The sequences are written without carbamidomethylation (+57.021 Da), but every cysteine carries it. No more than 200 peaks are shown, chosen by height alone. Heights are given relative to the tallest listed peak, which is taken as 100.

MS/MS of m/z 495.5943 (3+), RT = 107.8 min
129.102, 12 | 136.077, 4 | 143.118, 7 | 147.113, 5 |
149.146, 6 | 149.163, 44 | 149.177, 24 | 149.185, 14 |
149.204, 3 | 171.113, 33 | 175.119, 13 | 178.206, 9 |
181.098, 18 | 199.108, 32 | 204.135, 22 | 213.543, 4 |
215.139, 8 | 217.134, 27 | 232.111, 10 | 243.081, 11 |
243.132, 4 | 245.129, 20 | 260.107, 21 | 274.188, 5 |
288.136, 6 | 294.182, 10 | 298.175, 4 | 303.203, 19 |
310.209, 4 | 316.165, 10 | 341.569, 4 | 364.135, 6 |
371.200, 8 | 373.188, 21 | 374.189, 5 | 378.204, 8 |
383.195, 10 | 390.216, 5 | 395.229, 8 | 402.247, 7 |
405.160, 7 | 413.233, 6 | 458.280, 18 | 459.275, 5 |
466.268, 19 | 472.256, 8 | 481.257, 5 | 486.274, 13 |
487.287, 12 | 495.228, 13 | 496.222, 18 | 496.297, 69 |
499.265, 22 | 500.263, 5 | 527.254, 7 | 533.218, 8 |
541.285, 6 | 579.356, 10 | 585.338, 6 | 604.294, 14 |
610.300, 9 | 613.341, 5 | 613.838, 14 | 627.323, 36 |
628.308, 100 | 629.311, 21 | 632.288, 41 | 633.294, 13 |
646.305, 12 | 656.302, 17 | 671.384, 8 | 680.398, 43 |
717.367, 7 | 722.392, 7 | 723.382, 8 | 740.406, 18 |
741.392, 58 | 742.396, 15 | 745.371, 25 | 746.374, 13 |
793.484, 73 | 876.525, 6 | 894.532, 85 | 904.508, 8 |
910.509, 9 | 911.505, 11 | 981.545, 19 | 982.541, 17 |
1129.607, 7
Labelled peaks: 175.119: y1, 232.111: a2, 260.107: b2, 274.188: y2, 316.165: internal PFA, 373.188: internal PFAG, 374.189: internal PFAG iso1, 395.229: internal GILE[Dehydrated], 402.247: y4, 405.160: internal CPF, 486.274: internal PFAGI, 499.265: y5-NH3, 500.263: y5-NH3 iso1, 604.294: a6, 610.300: y6-NH3, 613.341: y12++, 627.323: y6, 632.288: b6, 633.294: b6 iso1, 722.392: y7-H2O, 723.382: y7-NH3, 740.406: y7, 745.371: b7, 746.374: b7 iso1, 910.509: y9, 911.505: y9 iso1, 981.545: y10, 982.541: y10 iso1
Top hit: VCPFAGILE[Dehydrated]NGAVR
Chance of being right: 90%
Molecular formula: C66H105N19O18S; Calculated monoisotopic mass: 1483.7606 Da; Error: +0.3 ppm; Matched intensity: 27%; Measured neutral mass: 1483.761 Da; Order not shown by the fragments: V1-C2, P3-F4, E9-N10, G11-A12

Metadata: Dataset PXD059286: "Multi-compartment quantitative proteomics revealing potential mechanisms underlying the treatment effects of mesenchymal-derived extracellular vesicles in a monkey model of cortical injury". Sample source (organism): Macaca mulatta. Experimental condition: material: depleted plasma; health: cortical injury of primary motor cortex; time: 14 days after injury (before second infusion). Enzyme used for proteolysis: trypsin. These are HCD spectra acquired on Orbitrap Fusion Lumos.